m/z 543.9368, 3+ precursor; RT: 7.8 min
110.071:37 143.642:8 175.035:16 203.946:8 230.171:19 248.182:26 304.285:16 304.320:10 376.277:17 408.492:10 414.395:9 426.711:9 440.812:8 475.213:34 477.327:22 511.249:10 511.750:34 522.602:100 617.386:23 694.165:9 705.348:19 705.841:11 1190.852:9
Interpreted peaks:
- y1 +K(tmt), 376.277
- y2 +T, 477.327
- b5^2+, 475.213
- y4-CH4SO, 617.386
- p-CH4SO^3+, 522.602
- intact tag, 230.171
Likeliest peptide: (tmt)-RC(cam)C(cam)QDGM(ox)TK(tmt) (strong)
Molecular formula: C58[13C]8H114N18[15N]2O21S3
Calculated monoisotopic mass: 1628.7839 Da
Precursor error: +2.9 ppm
Share of listed intensity explained: 46%
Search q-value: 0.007
Precursor neutral mass: 1628.789 Da
Order not shown by the fragments: R1-D5, G6-M7

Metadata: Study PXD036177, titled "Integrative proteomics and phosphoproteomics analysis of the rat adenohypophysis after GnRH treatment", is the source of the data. Species sampled: Rattus norvegicus. Recorded for this sample: material: adenohypophysis; multiplexed conditions: negative control and GnRH (gonadorelin) treated. The proteins were cleaved with trypsin. MS instrument: Q Exactive HF | fragmentation: HCD.